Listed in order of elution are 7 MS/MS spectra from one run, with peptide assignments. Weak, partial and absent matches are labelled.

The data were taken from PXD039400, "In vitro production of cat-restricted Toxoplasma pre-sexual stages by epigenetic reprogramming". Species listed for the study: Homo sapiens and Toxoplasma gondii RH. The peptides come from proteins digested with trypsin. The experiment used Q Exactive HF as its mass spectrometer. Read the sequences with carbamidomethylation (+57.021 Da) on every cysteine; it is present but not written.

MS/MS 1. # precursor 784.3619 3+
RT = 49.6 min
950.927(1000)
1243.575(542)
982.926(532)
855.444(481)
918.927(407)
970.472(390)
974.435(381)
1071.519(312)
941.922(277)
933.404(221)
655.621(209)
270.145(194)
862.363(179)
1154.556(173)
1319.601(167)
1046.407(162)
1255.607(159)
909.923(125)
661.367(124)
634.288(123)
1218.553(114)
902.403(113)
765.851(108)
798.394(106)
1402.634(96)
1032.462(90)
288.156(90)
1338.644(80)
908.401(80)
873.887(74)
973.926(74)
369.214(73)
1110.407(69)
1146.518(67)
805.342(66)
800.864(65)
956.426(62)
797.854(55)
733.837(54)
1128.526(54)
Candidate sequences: {"SSGVQETETGGSPVVAGGDGDSQAR as its M+3 isotope": 0.60, "other": 0.40}
Assigned peaks:
765.851 → y17++
805.342 → y8+
862.363 → y9+
933.404 → y10+
1032.462 → y11+

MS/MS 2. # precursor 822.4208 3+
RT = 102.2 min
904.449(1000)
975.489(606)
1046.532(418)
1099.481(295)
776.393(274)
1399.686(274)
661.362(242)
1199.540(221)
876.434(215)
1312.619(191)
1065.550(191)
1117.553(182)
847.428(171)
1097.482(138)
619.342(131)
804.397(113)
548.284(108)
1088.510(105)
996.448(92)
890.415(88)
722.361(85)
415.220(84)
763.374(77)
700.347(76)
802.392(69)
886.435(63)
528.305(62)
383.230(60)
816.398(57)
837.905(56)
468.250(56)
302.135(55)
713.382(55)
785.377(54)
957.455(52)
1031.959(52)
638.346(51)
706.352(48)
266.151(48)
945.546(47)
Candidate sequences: {"TAELIQGPPGTPGGAAAAGADLSAQSR as its M+1 isotope": 0.99}
Assigned peaks:
302.135 → b3+
415.220 → b4+
528.305 → b5+
548.284 → y5+
638.346 → b6-H2O+
661.362 → y6+
700.347 → y16++
713.382 → b7+
776.393 → y7+
816.398 → precursor-NH3+++
847.428 → y8+
876.434 → y20++
886.435 → y9-H2O+
904.449 → y9+
975.489 → y10+
1046.532 → y11+
1065.550 → b11+
1117.553 → y12+
1399.686 → y16+

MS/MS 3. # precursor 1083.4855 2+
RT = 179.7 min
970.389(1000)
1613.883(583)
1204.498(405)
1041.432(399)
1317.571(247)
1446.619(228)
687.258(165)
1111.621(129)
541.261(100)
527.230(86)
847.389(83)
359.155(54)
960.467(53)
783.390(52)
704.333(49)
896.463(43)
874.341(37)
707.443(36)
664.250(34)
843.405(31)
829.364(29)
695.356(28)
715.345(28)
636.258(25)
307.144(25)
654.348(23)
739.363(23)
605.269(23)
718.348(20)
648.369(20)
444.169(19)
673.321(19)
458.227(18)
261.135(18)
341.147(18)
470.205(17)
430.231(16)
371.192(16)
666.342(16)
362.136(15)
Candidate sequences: {"DKDVM[Oxidation]LEIYAPWCGYCK as its M+2 isotope": 0.99}
Assigned peaks:
307.144 → y2+
341.147 → b3-H2O+
359.155 → b3+
362.136 → int. DVM[Oxidation]
430.231 → a4+
444.169 → int. PWC
458.227 → b4+
470.205 → y3+
527.230 → y4+
541.261 → b5-CH4SO+
605.269 → b5+
654.348 → b6-CH4SO+
687.258 → y5+
718.348 → b6+
739.363 → b12++
783.390 → b7-CH4SO+
829.364 → b7-H2O+
847.389 → b7+
960.467 → b8+
970.389 → y7+
1041.432 → y8+
1204.498 → y9+
1317.571 → y10+
1446.619 → y11+

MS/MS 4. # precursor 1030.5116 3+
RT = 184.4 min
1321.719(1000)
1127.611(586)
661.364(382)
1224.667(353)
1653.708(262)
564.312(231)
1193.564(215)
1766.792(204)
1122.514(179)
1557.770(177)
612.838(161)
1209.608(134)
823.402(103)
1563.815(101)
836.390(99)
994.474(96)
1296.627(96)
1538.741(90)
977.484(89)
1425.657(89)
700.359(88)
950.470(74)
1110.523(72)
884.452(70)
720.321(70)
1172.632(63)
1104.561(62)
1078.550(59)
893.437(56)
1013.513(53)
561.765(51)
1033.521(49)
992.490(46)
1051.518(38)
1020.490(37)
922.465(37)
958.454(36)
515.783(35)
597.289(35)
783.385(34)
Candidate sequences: {"ALHAAGAEDGTQAMDVDIPPPPAESFPLAAK as its M+2 isotope": 0.90}
Assigned peaks:
515.783 → y10++
561.765 → b12++
564.312 → y11++
597.289 → b13++
612.838 → y12++
661.364 → y13++
720.321 → b15++
836.390 → b9+
994.474 → b11+
1020.490 → b21-H2O++
1122.514 → b12+
1127.611 → y11+
1193.564 → b13+
1224.667 → y12+
1321.719 → y13+
1653.708 → b17+
1766.792 → b18+

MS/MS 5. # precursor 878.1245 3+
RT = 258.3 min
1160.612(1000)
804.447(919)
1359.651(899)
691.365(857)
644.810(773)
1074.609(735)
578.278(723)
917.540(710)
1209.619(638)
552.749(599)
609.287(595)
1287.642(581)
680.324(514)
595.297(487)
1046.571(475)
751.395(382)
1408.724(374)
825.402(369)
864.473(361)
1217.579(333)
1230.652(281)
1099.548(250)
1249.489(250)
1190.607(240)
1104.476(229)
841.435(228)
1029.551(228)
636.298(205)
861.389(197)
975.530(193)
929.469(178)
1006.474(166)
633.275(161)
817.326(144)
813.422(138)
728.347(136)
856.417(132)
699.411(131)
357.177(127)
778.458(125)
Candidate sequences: {"N[Deamidated]NFPHLHENLAALNELLISSEGAK": 0.40, "NN[Deamidated]FPHLHENLAALNELLISSEGAK": 0.35, "NNFPHLHEN[Deamidated]LAALNELLISSEGAK": 0.10, "other": 0.15}
The site of the modification is ambiguous.
Assigned peaks for the leading candidate:
357.177 → int. ENL
552.749 → b9++
578.278 → y6+
609.287 → b10++
636.298 → b11-NH3++
644.810 → b11++
680.324 → b12++
691.365 → y7+
728.347 → b13-NH3++
804.447 → y8+
861.389 → b7+
917.540 → y9+
1029.551 → y10-NH3+
1046.571 → y10+
1104.476 → b9+
1160.612 → y11+
1217.579 → b10+
1359.651 → b12+

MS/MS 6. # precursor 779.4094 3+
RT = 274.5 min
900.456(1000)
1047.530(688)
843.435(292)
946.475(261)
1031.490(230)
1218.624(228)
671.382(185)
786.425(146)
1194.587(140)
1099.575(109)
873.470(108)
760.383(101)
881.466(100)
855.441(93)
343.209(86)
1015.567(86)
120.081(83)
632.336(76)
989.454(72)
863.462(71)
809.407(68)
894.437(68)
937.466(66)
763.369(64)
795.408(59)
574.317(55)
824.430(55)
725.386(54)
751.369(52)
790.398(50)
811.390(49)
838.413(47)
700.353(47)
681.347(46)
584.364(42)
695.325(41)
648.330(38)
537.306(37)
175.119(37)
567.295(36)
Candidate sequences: {"TITGEQLVGVAAFFGGDSQLPAR as its M+2 isotope": 0.90}
Assigned peaks:
120.081 → F immonium
175.119 → y1+
343.209 → y3+
671.382 → y6+
725.386 → b7-H2O+
786.425 → y7+
843.435 → y8+
881.466 → b9-H2O+
900.456 → y9+
1047.530 → y10+
1194.587 → y11+

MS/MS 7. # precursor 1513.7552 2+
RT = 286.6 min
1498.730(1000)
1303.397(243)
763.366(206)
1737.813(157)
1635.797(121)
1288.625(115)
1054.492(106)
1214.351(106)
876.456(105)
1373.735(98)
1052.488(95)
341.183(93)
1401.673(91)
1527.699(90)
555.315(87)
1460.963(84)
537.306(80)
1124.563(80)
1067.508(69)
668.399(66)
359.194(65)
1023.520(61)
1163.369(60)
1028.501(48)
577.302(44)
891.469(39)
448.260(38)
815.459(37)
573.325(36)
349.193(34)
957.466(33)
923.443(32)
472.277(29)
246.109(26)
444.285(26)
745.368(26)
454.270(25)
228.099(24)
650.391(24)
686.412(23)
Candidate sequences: {"SASLITLECALQTHPNYTFIGEEVMAK as its M+3 isotope": 0.99}
Assigned peaks:
228.099 → b3-H2O+
246.109 → b3+
341.183 → b4-H2O+
349.193 → y3+
359.194 → b4+
444.285 → a5+
448.260 → y4+
454.270 → b5-H2O+
472.277 → b5+
555.315 → b6-H2O+
573.325 → b6+
577.302 → y5+
668.399 → b7-H2O+
686.412 → b7+
763.366 → y7+
815.459 → b8+
876.456 → y8+
957.466 → b9-H2O+
1023.520 → y9+
1028.501 → b10-H2O+
1124.563 → y10+
1288.625 → b23++
1401.673 → y12+
1498.730 → y13+
1635.797 → y14+